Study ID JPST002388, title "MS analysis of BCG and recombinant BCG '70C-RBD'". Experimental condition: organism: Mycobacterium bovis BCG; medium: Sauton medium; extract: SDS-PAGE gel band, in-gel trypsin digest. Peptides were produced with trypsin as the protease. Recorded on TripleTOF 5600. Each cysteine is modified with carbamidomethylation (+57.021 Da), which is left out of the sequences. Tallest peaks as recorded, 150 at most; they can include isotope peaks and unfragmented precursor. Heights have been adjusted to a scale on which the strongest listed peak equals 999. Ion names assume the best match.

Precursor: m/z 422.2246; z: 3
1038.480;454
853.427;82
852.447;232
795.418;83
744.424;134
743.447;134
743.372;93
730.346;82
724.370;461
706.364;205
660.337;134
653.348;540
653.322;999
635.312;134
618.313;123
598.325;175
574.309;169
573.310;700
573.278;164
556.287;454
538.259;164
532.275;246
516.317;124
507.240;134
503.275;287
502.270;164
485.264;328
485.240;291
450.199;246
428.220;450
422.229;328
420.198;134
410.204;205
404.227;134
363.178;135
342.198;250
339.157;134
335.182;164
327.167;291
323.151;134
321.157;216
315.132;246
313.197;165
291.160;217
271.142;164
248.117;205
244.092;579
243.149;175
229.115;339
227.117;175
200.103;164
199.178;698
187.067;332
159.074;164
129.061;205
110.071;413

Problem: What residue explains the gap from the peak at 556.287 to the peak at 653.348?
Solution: Gap: 97.061 | Match: proline (P) | Residue mass: 97.053

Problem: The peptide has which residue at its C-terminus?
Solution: Lysine [K].

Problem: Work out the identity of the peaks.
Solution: 291.160 y3 +GSK, 428.220 y4 +H, 485.240 y5 +G, 556.287 y6 +A, 653.348 y7 +P, 327.167 y7^2+, 724.370 y8 +A, 795.418 y9 +A, 852.447 y10 +G, 1038.480 y12 +DA, 342.198 b3 +LLD, 410.204 y4-H2O, 538.259 y6-H2O, 635.312 y7-H2O, 706.364 y8-H2O, 199.178 a2, 200.103 AGA internal, 244.092 DAG internal, 420.198 PAGHG internal, 110.071 imm H

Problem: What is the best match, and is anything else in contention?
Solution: LLDAGAAPAGHGSK
Assignment confidence: 99%
Competing matches: n/a